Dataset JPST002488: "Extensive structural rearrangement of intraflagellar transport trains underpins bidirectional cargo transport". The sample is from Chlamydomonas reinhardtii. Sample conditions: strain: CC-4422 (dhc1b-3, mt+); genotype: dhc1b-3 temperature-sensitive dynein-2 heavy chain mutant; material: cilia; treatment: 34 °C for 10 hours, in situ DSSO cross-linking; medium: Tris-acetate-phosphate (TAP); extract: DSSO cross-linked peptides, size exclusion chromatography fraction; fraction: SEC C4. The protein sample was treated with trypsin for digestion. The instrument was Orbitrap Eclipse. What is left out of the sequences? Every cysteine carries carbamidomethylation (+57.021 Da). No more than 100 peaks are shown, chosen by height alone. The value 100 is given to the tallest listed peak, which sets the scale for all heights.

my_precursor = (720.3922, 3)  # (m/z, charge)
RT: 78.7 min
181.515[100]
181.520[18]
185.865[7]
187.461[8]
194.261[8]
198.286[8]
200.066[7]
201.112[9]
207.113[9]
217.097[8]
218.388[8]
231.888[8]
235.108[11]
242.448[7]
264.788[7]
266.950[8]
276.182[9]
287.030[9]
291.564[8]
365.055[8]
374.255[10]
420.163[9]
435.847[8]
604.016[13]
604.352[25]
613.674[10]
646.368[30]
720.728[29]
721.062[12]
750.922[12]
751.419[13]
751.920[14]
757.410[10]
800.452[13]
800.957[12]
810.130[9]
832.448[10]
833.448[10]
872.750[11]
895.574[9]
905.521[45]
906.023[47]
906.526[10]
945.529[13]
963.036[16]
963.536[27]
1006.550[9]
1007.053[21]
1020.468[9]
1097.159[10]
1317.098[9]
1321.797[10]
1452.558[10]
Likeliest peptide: FSDPIVQADIKLWPFQVR, 0.90
Mods: none
Molecular formula: C103H155N25O26
Intensity explained: 49%
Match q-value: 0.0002
Ion assignments:
646.368  y5
832.448  y6
945.529  y7
750.922  y12^2
800.452  y13^2
905.521  y15^2
604.016  y15^3
963.036  y16^2
1006.550  y17^2
235.108  b2
757.410  b13^2
217.097  b2-H2O
207.113  a2
604.352  y15^3 iso1
751.419  y12^2 iso1
751.920  y12^2 iso2
800.957  y13^2 iso1
833.448  y6 iso1
906.023  y15^2 iso1
906.526  y15^2 iso2
963.536  y16^2 iso1
1007.053  y17^2 iso1